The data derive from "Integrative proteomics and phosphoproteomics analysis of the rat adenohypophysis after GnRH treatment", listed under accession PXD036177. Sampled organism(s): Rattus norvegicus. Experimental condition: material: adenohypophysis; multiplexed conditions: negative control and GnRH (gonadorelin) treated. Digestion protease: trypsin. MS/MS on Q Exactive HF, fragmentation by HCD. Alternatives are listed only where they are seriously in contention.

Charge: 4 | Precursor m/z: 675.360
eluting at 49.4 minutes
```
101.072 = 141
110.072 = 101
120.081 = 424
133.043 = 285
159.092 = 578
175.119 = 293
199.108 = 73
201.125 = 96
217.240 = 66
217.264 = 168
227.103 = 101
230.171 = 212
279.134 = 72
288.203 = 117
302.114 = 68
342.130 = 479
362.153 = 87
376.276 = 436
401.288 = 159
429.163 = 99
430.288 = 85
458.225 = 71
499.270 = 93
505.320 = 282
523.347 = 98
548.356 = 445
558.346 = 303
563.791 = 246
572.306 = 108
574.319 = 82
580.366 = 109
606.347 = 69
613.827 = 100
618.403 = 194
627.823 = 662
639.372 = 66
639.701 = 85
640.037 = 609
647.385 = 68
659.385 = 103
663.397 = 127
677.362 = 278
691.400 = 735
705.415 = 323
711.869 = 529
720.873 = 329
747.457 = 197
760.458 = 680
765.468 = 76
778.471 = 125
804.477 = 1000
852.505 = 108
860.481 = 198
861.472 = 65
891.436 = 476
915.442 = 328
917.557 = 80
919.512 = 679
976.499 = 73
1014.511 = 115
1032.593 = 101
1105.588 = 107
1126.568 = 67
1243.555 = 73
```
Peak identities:
175.12  y1
288.20  y2
401.29  y3
548.36  y4
747.46  y6
804.48  y7
917.56  y8
1032.59  y9
860.48  b6
499.27  b7++
1126.57  b8
563.79  b8++
627.82  b9++
677.36  b10++
720.87  b11++
891.44  b14++
976.50  b16++
659.39  y5-NH3
572.31  y10-H2O++
711.87  b11-H2O++
199.11  int. PE-CO
227.10  int. PE
342.13  int. PED
429.16  int. SPED
101.07  immonium Q
110.07  immonium H
120.08  immonium F
230.17  tag ion
Possible peptides:
1) (tmt)-GLTMLDHEQVSPEDLGAQFLIR [0.99]
Modified residues: a TMT 6/10/11-plex tag on the N-terminus | Monoisotopic mass: 2697.3999 Da | Explained intensity: 49% | Observed mass: 2697.411 Da | Residues whose order the peaks leave open: G1-D6, P12-E13, A17-Q18
Likely also present: (tmt)-TWGPEDVC(cam)SFLEK(tmt), charge 3, m/z 676.02; its peaks: y1 376.28, y2 505.32, b3 574.32, y3 618.40, y4 765.47, y5 852.51, b6 915.44, b7 1014.51